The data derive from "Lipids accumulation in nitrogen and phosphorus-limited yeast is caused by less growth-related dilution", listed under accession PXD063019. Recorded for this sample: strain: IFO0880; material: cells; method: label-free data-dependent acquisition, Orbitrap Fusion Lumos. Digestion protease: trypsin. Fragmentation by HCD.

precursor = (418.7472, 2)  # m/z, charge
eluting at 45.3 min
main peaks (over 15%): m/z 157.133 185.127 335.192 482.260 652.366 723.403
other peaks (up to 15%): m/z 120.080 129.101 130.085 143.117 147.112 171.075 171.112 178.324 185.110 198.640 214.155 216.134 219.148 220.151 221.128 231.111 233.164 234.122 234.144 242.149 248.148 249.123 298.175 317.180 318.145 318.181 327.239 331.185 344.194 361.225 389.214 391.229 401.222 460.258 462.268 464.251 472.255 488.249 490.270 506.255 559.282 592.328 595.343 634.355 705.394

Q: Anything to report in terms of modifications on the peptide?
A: No, there is none to report.

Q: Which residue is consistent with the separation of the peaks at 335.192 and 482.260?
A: A difference of 147.068 is observed; it matches phenylalanine (F), residue mass 147.068.

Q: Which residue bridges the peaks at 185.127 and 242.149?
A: The spacing comes out at 57.022. That corresponds to glycine (G), residue mass 57.021.

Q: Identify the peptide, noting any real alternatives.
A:
  IAGIFTSK (confidence 0.99)

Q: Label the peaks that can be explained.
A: y1 (147.11) | y2 (234.14) | y3 (335.19) | y4 (482.26) | y5 (595.34) | y5^2+ (298.18) | y6 (652.37) | y7 (723.40) | b2 (185.13) | b3 (242.15) | y1-18 (129.10) | y1-17 (130.09) | y2-18 (216.13) | y3-18 (317.18) | y4-18 (464.25) | y6-18 (634.36) | y7-18 (705.39) | a2 (157.13) | a3 (214.16) | internal GI-28 (143.12) | internal GI (171.11) | internal FT-28 (221.13) | internal FT-18 (231.11) | internal FT (249.12) | internal GIF (318.18) | internal AGIF (389.21) | imm. F (120.08)

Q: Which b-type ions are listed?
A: b2 and b3.

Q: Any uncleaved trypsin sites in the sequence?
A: No, none.